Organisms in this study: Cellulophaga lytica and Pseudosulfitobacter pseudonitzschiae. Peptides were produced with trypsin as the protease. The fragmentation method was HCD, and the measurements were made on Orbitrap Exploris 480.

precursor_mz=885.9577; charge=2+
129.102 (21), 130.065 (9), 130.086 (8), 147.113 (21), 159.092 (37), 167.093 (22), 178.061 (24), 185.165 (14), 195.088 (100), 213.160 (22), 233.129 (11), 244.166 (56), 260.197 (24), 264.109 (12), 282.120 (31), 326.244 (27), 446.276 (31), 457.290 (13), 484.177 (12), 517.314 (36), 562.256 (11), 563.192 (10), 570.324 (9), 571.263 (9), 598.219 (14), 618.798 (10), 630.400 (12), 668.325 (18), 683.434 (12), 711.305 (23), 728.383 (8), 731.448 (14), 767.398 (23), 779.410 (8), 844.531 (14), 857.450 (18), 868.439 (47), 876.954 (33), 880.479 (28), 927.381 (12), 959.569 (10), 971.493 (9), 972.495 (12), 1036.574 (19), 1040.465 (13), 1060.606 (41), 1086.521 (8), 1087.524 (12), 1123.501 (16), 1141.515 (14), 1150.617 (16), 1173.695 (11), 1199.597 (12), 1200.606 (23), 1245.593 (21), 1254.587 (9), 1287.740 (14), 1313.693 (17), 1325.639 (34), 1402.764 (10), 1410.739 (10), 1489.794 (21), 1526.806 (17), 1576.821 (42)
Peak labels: 147.113 (y(1) +K); 260.197 (y(2) +L); 446.276 (y(3) +W); 517.314 (y(4) +A); 630.400 (y(5) +I); 731.448 (y(6) +T); 844.531 (y(7) +L); 959.569 (y(8) +D); 1060.606 (y(9) +T); 1173.695 (y(10) +I); 1287.740 (y(11) +N); 1402.764 (y(12) +D); 1489.794 (y(13) +S); 1576.821 (y(14) +S); 857.450 (y(15)++ +H); 195.088 (b(2) +GH); 282.120 (b(3) +S); 484.177 (b(5) +SD); 598.219 (b(6) +N); 711.305 (b(7) +I); 927.381 (b(9) +TD); 1040.465 (b(10) +L); 1141.515 (b(11) +T); 571.263 (b(11)++); 1254.587 (b(12) +I); 1325.639 (b(13) +A); 129.102 (y(1)-H2O); 130.086 (y(1)-NH3); 264.109 (b(3)-H2O); 1123.501 (b(11)-H2O); 562.256 (b(11)-H2O++); 618.798 (b(12)-H2O++); 167.093 (a(2)); 876.954 (precursor-H2O++); 159.092 (W immonium)
Leading candidate: GHSSDNITDLTIAWLK
Est. probability: 99%
Other possibilities: none
Modified residues: none
Chemical formula: C78H123N21O26
Calculated mass: 1769.8948 Da
Mass error: +3.4 ppm
Share of listed intensity explained: 60%
Backbone bonds with an ion: 15 of 15
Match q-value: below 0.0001
Protein match: Sulfatase (Celly_0444, F0R9F7)
Measured neutral mass: 1769.901 Da